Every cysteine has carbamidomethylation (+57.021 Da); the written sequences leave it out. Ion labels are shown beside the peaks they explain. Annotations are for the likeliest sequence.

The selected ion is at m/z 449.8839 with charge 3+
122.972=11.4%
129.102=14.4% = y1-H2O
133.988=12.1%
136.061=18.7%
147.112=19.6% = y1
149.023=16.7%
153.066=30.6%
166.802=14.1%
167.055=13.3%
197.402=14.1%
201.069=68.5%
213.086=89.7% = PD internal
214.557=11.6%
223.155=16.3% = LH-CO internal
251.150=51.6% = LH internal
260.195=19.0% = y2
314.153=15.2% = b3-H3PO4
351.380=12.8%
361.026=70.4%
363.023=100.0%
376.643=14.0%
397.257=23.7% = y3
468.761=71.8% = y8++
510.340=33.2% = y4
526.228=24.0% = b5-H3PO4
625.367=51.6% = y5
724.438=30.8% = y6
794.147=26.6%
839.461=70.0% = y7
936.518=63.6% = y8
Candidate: IS(ph)MPDVDLHLK
Reliability: 0.99
Also possible: none in contention
Modified residues: phosphorylation on S2; Elemental formula: C56H95N14O20PS; Theoretical neutral mass: 1346.6305 Da; Mass error: -0.5 ppm; Intensity explained: 58%; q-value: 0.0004; Protein match: Neuroblast differentiation-associated protein AHNAK (AHNAK, Q09666); Neutral mass: 1346.630 Da; Order not fixed by the main ion series: I1-M3

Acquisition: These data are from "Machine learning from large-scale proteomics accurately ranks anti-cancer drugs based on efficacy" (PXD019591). Biological source: Homo sapiens. Cleaved with trypsin. Instrument = Q Exactive Plus.